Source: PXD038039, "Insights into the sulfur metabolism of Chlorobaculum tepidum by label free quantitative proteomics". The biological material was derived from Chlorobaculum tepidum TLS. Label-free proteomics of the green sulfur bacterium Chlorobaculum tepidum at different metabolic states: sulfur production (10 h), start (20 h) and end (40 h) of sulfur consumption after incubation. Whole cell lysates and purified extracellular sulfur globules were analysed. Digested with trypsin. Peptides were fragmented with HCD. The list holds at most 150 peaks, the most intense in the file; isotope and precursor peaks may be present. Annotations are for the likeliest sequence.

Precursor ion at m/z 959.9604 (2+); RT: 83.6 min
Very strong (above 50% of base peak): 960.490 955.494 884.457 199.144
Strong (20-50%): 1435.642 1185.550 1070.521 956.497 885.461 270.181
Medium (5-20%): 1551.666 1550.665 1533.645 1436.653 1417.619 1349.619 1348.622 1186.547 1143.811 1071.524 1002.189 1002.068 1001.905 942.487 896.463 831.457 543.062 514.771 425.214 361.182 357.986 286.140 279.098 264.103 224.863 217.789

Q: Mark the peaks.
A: 361.18: y3 +ADR | 884.46: y8 | 955.49: y9 +A | 1070.52: y10 +D | 1185.55: y11 +D | 1348.62: y12 +Y | 1435.64: y13 +S | 1550.67: y14 +D | 199.14: b2 +VV | 270.18: b3 +A | 1533.65: y14-NH3 | 279.10: YD internal | 286.14: AVD internal | 425.21: PAQQ internal | 885.46: y8 M+1 | 956.50: y9 M+1 | 1071.52: y10 M+1 | 1186.55: y11 M+1 | 1349.62: y12 M+1 | 1436.65: y13 M+1 | 1551.67: y14 M+1

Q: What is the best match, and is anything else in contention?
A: VVAVDSYDDAPAQQVADR
Confidence in the match: 99%
Other contenders: nothing close

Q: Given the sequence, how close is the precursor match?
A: Theory gives m/z 959.9607; the error is then -0.3 ppm.

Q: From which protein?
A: Formate-dependent phosphoribosylglycinamide formyltransferase (purT, Q8KDJ0), residues 28 to 45.